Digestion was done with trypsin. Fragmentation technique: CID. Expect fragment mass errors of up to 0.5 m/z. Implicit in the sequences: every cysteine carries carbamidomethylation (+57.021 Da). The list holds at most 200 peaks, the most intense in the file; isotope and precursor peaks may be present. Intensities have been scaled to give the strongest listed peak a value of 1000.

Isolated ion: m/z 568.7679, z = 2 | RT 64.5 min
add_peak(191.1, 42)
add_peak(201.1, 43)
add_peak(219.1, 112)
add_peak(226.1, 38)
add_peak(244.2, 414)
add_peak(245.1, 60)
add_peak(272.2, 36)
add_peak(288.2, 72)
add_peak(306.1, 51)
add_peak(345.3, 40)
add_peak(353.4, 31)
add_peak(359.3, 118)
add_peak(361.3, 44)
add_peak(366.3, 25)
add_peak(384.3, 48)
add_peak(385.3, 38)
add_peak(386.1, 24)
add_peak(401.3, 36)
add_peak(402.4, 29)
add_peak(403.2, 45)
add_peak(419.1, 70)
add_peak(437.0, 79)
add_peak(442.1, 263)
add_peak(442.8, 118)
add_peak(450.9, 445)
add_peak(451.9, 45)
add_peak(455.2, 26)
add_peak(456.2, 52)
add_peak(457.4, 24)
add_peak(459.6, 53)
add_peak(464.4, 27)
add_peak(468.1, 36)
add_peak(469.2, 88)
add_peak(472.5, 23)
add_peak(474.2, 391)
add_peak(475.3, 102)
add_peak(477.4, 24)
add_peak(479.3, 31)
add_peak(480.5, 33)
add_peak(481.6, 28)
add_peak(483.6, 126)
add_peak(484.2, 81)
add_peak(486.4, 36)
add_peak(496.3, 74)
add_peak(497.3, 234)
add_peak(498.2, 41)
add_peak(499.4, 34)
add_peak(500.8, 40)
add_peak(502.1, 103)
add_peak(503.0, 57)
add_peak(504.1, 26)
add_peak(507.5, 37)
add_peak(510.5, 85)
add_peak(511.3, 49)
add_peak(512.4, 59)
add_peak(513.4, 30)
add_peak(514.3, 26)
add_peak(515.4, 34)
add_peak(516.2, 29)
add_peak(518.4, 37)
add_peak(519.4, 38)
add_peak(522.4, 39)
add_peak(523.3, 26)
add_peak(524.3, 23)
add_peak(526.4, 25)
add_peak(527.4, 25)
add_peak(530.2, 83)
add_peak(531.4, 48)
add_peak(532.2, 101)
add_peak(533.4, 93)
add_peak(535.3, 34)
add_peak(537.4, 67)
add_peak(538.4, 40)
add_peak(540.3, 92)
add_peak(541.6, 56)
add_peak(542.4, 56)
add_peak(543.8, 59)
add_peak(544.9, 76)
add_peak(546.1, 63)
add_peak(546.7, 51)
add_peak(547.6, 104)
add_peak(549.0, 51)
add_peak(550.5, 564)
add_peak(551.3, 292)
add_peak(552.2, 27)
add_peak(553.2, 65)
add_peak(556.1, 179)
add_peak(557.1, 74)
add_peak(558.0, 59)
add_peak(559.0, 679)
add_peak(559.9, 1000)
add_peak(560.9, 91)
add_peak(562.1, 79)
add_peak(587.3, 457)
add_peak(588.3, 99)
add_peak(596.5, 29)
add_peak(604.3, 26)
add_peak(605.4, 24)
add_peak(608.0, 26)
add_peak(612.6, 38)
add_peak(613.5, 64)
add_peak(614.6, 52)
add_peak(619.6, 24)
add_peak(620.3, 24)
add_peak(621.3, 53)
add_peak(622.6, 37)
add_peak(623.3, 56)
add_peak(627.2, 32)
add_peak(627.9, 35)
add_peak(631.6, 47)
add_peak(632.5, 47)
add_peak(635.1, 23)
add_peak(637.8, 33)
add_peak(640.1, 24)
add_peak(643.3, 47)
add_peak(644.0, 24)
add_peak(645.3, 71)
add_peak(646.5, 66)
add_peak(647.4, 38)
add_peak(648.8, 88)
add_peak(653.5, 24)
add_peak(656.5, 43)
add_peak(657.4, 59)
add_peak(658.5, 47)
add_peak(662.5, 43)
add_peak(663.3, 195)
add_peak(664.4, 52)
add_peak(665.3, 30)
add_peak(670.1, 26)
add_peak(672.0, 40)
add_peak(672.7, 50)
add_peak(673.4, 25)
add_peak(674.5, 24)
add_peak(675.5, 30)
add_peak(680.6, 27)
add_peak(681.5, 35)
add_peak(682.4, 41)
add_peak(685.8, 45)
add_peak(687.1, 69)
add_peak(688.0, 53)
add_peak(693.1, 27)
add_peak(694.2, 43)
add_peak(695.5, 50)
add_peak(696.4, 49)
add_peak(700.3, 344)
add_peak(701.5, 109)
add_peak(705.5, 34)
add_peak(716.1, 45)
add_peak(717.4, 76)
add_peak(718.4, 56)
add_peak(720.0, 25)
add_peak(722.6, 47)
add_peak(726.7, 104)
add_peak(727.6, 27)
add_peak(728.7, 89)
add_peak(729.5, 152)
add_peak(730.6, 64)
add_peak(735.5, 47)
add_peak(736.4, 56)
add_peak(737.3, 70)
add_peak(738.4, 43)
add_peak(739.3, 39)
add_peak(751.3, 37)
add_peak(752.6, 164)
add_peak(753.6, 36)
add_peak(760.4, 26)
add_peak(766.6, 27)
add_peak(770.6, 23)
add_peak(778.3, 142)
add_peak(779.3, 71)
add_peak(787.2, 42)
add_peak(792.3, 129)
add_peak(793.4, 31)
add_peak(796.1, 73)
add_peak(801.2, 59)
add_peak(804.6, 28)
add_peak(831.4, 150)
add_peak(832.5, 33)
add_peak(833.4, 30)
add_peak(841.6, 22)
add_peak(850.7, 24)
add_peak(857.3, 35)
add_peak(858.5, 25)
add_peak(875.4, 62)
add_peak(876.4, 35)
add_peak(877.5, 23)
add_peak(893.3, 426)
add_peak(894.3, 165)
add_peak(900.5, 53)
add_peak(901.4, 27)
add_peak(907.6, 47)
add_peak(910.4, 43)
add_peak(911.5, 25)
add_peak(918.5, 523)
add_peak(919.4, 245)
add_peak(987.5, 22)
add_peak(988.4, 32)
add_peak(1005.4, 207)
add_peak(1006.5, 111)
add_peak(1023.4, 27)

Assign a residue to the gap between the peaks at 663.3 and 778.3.
Subtraction gives 115.0, which matches the residue mass of aspartate (D) (115.0).

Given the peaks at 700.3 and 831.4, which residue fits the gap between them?
A residue mass of 131.0, that of methionine (M), matches the observed gap of 131.1.

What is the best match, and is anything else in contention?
{"MSSMLIDDPK": "99%"}

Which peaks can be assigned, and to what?
| m/z | ion |
|---|---|
| 244.2 | y2 |
| 359.3 | y3 |
| 474.2 | y4 |
| 587.3 | y5 |
| 700.3 | y6 |
| 831.4 | y7 |
| 918.5 | y8 |
| 1005.4 | y9 |
| 219.1 | b2 |
| 306.1 | b3 |
| 663.3 | b6 |
| 778.3 | b7 |
| 893.3 | b8 |
| 450.9 | y8-H2O^2 |
| 532.2 | b5-H2O |
| 645.3 | b6-H2O |
| 559.9 | prec-H2O^2 |
| 475.3 | y4+i |
| 588.3 | y5+i |
| 664.4 | b6+i |
| 701.5 | y6+i |
| 779.3 | b7+i |
| 832.5 | y7+i |
| 894.3 | b8+i |
| 919.4 | y8+i |
| 1006.5 | y9+i |